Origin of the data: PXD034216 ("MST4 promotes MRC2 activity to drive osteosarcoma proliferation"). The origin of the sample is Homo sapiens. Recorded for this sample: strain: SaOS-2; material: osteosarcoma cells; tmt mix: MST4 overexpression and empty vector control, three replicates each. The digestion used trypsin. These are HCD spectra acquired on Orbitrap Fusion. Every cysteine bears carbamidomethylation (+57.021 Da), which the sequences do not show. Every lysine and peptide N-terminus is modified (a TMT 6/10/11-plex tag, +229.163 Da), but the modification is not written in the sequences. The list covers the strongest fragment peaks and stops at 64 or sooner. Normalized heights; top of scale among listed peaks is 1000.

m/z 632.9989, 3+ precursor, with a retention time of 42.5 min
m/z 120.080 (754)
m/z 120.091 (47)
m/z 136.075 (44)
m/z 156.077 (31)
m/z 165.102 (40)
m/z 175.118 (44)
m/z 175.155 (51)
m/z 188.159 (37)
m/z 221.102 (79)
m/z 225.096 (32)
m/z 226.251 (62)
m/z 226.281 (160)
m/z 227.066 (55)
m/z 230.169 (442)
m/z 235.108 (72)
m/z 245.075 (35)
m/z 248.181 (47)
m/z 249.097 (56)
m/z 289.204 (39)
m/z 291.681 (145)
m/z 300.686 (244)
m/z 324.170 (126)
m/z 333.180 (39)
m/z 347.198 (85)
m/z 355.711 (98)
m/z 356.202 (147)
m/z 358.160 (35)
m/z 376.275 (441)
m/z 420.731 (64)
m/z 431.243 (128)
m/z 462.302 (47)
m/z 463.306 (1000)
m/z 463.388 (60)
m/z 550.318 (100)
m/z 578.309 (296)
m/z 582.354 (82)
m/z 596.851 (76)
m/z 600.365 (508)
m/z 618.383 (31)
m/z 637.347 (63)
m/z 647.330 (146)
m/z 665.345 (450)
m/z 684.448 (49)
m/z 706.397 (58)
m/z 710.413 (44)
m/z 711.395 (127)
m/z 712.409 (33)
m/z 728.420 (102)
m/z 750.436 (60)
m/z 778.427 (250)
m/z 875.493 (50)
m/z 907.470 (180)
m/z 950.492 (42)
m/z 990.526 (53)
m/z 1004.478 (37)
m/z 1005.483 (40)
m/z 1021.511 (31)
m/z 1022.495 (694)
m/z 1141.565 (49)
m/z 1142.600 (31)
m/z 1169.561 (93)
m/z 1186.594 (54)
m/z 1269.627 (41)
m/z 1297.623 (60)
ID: SNFSLEDFQHSK
Confidence in the match: 99%
Alternative assignments: n/a
Precursor error: -1.8 ppm; Measured neutral mass: 1895.975 Da
Peak annotations:
  376.275 y1
  463.306 y2
  600.365 y3
  300.686 y3(2+)
  728.420 y4
  875.493 y5
  990.526 y6
  431.243 b2
  578.309 b3
  665.345 b4
  778.427 b5
  907.470 b6
  1022.495 b7
  1169.561 b8
  1297.623 b9
  582.354 y3-18
  291.681 y3-18(2+)
  710.413 y4-18
  711.395 y4-17
  355.711 y4-18(2+)
  356.202 y4-17(2+)
  647.330 b4-18
  1004.478 b7-18
  289.204 a1
  550.318 a3
  637.347 a4
  750.436 a5
  1141.565 a8
  1269.627 a9
  225.096 internal HS
  227.066 internal ED-18
  235.108 internal FS
  245.075 internal ED
  358.160 internal LED
  120.080 immonium F
  230.169 tag ion
  1005.483 b7-18 13C